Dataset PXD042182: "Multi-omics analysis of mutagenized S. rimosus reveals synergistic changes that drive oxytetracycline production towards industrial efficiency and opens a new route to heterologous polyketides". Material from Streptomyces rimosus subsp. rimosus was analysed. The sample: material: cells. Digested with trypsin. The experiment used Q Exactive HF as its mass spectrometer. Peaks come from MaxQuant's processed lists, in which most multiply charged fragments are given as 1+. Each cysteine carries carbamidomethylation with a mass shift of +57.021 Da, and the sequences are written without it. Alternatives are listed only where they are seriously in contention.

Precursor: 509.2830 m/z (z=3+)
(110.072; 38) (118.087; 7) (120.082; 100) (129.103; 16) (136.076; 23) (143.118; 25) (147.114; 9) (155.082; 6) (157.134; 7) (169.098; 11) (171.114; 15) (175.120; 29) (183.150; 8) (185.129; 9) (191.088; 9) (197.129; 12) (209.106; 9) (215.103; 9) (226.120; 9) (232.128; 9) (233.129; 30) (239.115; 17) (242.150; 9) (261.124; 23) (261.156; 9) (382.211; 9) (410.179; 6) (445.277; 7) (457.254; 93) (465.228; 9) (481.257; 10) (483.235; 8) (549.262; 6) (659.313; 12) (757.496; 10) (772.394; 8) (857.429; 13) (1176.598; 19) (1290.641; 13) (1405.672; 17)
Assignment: AGLASAVLALSDPGQR (highly likely, 90%)
Mods: none | Formula: C65H112N20O22 | Theoretical neutral mass: 1524.8260 Da | Bonds covered: 5 of 15 | Source protein: type I site-specific deoxyribonuclease (SRIMR7_20905, A0ABY3Z3S4) | Position in protein: 948-963 | Species: Streptomyces rimosus | Residues whose order the peaks leave open: A1-L3, A4-A9, S11-D12, P13-Q15
Peak assignments: y4 = 457.254; y1 = 175.120; y6 = 659.313; b3 = 242.150; b5-H2O = 382.211; y7 = 772.394